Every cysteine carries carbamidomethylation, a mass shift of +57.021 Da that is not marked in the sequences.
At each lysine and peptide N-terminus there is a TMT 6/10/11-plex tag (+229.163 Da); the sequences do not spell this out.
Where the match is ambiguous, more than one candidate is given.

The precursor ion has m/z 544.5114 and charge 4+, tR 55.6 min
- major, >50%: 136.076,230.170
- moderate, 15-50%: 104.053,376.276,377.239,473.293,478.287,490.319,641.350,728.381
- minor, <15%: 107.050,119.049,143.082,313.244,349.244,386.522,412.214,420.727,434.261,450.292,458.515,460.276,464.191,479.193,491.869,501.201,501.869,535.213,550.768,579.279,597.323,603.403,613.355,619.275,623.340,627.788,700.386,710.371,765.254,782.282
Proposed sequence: FTYSMDTMEQALNK + a calcium ion in place of two protons (+37.947 Da) (site open) - 90%
Protein match: Nebulin (Neb, A0A571BF58); Residues: 1720-1733; Measured neutral mass: 2174.016 Da
Fragment ions:
tag ion: 230.17
Y immonium: 136.08
b2: 478.29
b1: 377.24
y1: 376.28
y2-NH3: 473.29
y2: 490.32
b3: 641.35
M immonium: 104.05
b4: 728.38
a1: 349.24
a2: 450.29
b2-H2O: 460.28
a3: 613.36
b4-H2O: 710.37
y3: 603.40
a4: 700.39
b3-H2O: 623.34
y7(2+): 550.77

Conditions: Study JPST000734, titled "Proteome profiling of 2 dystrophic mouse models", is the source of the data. The material is from Mus musculus. The sample: strain: C57BL/6 background; material: tibialis anterior muscle; health: mixed: healthy and Duchenne muscular dystrophy models; time: 16 weeks of age; multiplexed genotypes: wild type, mdx, mdx52 (3 mice each); fraction: IEF fraction 39. Proteins were cut into peptides with trypsin. The spectra come from Q Exactive, and fragmentation was by HCD.